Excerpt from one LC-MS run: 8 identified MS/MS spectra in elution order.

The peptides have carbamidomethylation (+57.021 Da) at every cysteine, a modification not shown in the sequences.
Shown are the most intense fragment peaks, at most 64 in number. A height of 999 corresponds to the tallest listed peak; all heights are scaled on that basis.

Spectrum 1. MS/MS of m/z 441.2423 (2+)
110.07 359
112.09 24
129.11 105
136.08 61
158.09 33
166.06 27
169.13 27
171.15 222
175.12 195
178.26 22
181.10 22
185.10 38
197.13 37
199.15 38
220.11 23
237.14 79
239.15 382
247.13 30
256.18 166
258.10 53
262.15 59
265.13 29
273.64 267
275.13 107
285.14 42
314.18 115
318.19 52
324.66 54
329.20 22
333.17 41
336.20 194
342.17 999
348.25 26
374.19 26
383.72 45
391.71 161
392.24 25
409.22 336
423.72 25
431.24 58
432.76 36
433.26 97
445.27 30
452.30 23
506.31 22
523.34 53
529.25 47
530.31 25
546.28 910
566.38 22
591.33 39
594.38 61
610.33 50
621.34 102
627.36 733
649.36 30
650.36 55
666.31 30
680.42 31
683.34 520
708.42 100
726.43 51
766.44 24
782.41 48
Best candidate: VVHHFSR (confidence 0.99)
Modified residues: none; Precursor error: +3.7 ppm; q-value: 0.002; Protein: DUF3037 domain-containing protein (RHE_CH00502, Q2KCW4); Protein positions: 71-77
Assignments: [(342.17, "y5 2+"), (546.28, "y4"), (683.34, "y5"), (110.07, "immonium H"), (409.22, "y3"), (273.64, "y4 2+"), (171.15, "a2"), (175.12, "y1"), (336.20, "b3"), (391.71, "y6 2+"), (275.13, "internal-HH"), (237.14, "b4 2+"), (262.15, "y2"), (318.19, "b3-H2O"), (782.41, "y6"), (529.25, "y4-NH3"), (285.14, "internal-HF"), (333.17, "y5-H2O 2+"), (199.15, "b2"), (158.09, "y1-NH3"), (247.13, "internal-HH-CO"), (666.31, "y5-NH3"), (265.13, "y4-NH3 2+"), (112.09, "immonium R-NH3")]

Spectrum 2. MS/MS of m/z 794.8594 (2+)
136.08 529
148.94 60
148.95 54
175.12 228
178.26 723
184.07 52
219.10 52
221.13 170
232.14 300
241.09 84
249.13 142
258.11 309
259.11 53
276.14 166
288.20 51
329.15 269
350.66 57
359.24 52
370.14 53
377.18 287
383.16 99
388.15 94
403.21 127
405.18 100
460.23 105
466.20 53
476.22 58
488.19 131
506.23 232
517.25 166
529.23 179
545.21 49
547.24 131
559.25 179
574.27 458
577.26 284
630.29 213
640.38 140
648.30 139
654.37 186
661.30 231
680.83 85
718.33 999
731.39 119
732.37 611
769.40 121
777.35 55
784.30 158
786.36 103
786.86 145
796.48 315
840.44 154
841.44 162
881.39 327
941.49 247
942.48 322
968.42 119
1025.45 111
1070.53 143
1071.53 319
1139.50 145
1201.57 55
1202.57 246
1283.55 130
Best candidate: DNGTMETADGHTAIR (confidence 0.90)
Modified residues: none; Precursor error: +6.0 ppm; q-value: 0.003; Protein: Hypothetical conserved protein (RHE_CH01493, Q2KA40); Protein positions: 269-283
Assignments: [(941.49, "y9"), (175.12, "y1"), (654.37, "y6"), (841.44, "y8 13C"), (840.44, "y8"), (786.86, "prec-NH3 2+ 13C"), (1070.53, "y10"), (769.40, "y7"), (786.36, "prec-NH3 2+"), (388.15, "b4"), (1201.57, "y11"), (259.11, "a3"), (370.14, "b4-H2O"), (359.24, "y3"), (288.20, "y2")]

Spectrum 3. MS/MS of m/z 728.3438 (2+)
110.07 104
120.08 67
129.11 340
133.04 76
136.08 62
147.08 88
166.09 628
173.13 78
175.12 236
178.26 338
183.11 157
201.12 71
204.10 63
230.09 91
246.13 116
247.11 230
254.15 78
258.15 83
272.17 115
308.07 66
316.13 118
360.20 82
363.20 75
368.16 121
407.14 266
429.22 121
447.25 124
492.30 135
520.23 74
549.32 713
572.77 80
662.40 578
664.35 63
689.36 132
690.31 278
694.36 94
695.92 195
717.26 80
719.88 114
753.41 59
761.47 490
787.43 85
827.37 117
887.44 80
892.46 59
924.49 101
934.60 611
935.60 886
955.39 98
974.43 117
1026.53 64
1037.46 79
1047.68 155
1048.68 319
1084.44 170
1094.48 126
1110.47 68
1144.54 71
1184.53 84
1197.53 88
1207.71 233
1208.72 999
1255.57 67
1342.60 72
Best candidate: FYGIFHPDDTSR selected as M+1 (confidence 0.90)
Modified residues: none; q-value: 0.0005; Protein: histidine kinase (RHE_PE00175, Q2K0G6); Protein positions: 116-127
Assignments: [(690.31, "y6"), (175.12, "y1"), (368.16, "b3"), (974.43, "y8"), (827.37, "y7"), (110.07, "immonium H"), (572.77, "y10 2+"), (363.20, "y3"), (1144.54, "y10"), (120.08, "immonium F"), (136.08, "immonium Y")]

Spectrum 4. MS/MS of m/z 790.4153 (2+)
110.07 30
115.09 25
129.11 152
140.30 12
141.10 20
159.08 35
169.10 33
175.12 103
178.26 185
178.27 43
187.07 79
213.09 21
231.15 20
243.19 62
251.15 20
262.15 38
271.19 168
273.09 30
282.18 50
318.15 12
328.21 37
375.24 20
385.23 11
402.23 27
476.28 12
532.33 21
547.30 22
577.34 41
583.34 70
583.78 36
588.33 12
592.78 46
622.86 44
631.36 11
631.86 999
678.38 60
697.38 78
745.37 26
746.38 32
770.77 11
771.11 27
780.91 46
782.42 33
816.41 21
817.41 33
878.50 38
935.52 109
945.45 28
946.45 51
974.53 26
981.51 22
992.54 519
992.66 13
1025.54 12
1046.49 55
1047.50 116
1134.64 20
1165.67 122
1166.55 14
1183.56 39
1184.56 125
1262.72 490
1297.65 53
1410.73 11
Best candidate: APILHTEAPYYFR selected as M+2 (confidence 0.90)
Modified residues: none; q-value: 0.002; Protein: Probable adenosylmethionine--8-amino-7-oxononanoate aminotransferaseprotein (RHE_PF00202, Q2JZ93); Protein positions: 178-190
Assignments: [(1184.56, "y9 13C"), (1047.50, "y8 13C"), (175.12, "y1"), (1046.49, "y8"), (946.45, "y7 13C"), (282.18, "b3"), (780.91, "prec-NH3 2+"), (1183.56, "y9"), (583.78, "y9-NH3 2+"), (169.10, "b2"), (817.41, "y6 13C"), (746.38, "y5 13C"), (110.07, "immonium H"), (945.45, "y7"), (745.37, "y5"), (816.41, "y6"), (532.33, "b5"), (141.10, "a2"), (1166.55, "y9-NH3")]

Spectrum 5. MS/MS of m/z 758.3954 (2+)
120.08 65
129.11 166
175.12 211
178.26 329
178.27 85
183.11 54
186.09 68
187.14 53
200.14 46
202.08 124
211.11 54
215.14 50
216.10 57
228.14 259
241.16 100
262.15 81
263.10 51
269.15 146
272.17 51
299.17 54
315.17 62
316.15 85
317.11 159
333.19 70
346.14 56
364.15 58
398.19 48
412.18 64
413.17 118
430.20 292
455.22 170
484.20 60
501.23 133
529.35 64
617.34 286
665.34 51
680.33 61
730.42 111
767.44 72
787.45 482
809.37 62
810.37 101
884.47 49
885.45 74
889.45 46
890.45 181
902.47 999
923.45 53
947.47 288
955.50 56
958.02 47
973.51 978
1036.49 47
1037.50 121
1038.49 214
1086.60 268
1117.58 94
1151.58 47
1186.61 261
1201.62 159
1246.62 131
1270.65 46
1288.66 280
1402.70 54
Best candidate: INSDLAN(deam)GIGNLASR (confidence 0.99)
Modified residues: deamidation on N7; Precursor error: +4.9 ppm; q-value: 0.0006; Protein: Methionine--tRNA ligase (metS, Q2K896); Protein positions: 350-364
Assignments: [(902.47, "y9"), (973.51, "y10"), (787.45, "y8"), (430.20, "b4"), (617.34, "y6"), (1288.66, "y13"), (1086.60, "y11"), (228.14, "b2"), (175.12, "y1"), (1201.62, "y12"), (317.11, "internal-NSD"), (202.08, "internal-NS"), (413.17, "b4-NH3"), (730.42, "y7"), (316.15, "internal-SDL"), (262.15, "y2"), (885.45, "y9-NH3"), (333.19, "y3"), (412.18, "b4-H2O"), (315.17, "b3"), (955.50, "y10-H2O"), (211.11, "b2-NH3"), (1402.70, "y14"), (299.17, "internal-NLA"), (884.47, "y9-H2O"), (200.14, "a2"), (1270.65, "y13-H2O")]

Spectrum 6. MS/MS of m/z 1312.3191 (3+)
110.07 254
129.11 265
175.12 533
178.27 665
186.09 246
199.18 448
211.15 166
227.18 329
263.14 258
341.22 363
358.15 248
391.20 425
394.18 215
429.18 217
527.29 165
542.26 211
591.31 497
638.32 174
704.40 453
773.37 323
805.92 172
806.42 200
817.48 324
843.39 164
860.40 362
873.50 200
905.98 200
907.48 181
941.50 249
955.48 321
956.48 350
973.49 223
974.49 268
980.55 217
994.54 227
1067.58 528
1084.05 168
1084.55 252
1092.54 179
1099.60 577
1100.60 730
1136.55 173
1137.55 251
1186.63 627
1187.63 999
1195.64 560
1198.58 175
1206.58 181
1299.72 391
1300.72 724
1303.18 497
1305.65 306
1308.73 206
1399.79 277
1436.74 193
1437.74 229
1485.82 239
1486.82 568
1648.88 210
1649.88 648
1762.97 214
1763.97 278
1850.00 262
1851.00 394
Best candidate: LLNADQIDMVSLTDHTPGQGQYNNLQSYILSISER selected as M+1 (confidence 0.85)
Modified residues: none; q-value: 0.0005; Protein: Phosphonate metabolism protein (phnM2, Q2KA47); Protein positions: 151-185
Assignments: [(1195.64, "y10"), (175.12, "y1"), (1067.58, "y9"), (591.31, "y5"), (704.40, "y6"), (199.18, "a2"), (391.20, "y3"), (341.22, "b3"), (227.18, "b2"), (817.48, "y7"), (110.07, "immonium H"), (1084.55, "y19 2+ 13C"), (429.18, "internal-NADQ"), (980.55, "y8"), (1308.73, "y11"), (638.32, "b6-NH3"), (1084.05, "y19 2+"), (527.29, "b5")]

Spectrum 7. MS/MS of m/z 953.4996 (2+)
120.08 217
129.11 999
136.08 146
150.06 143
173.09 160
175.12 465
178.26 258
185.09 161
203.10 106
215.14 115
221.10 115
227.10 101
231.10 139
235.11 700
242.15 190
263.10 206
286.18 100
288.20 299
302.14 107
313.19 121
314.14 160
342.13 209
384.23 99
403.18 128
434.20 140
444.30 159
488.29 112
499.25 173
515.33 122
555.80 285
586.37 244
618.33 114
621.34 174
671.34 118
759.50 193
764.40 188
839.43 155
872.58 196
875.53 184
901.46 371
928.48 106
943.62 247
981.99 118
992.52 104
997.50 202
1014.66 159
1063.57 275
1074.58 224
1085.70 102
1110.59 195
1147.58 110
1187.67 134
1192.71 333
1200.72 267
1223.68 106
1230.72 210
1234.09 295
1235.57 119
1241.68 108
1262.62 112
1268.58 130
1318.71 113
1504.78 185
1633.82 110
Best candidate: TALQDAASVASLLITTEAM (confidence 0.90)
Modified residues: none; Precursor error: +4.3 ppm; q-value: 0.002; Protein: Chaperonin GroEL 1 (groEL1, Q2KBZ7); Protein positions: 502-520
Assignments: [(997.50, "b11-H2O"), (1110.59, "b12-H2O"), (173.09, "b2"), (839.43, "b9-H2O"), (150.06, "y1"), (671.34, "b7"), (221.10, "y2"), (1241.68, "b13"), (1223.68, "b13-H2O"), (928.48, "b10"), (286.18, "b3")]

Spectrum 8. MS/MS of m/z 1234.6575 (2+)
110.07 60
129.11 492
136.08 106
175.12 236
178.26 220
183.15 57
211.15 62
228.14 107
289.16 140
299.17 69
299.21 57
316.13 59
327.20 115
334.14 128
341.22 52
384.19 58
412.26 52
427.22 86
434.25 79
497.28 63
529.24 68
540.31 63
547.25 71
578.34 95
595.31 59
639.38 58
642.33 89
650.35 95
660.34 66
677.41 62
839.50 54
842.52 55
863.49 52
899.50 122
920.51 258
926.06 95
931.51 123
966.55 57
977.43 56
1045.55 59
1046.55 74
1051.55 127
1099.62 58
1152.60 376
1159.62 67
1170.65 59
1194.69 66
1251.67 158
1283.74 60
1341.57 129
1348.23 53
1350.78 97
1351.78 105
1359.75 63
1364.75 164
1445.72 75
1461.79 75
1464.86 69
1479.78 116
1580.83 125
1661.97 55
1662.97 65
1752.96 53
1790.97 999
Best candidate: INVLN(deam)PSTMDVLASLPSAGLAEVR (confidence 0.85)
Modified residues: deamidation on N5; Precursor error: +0.5 ppm; Protein: Succinate-semialdehyde dehdyrogenase [NAD(P)+] protein (RHE_PD00091, Q8KIL7); Protein positions: 37-60
Assignments: [(175.12, "y1"), (899.50, "y9"), (327.20, "b3"), (228.14, "b2"), (1283.74, "y13"), (1170.65, "y12"), (1099.62, "y11"), (299.21, "a3")]

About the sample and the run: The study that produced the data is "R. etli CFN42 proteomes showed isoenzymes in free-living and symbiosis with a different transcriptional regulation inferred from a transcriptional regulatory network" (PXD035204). The sample was sourced from Rhizobium etli CFN 42. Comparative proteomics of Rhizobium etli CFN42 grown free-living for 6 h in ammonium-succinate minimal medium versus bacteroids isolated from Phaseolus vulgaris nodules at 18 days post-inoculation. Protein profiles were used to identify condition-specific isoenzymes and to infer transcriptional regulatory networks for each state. The sample: strain: CFN42; material: bacteroids from root nodules; setting: symbiosis with Phaseolus vulgaris; time: 18 days post-inoculation. Enzyme: trypsin. Precursors were fragmented using HCD; instrument: LTQ.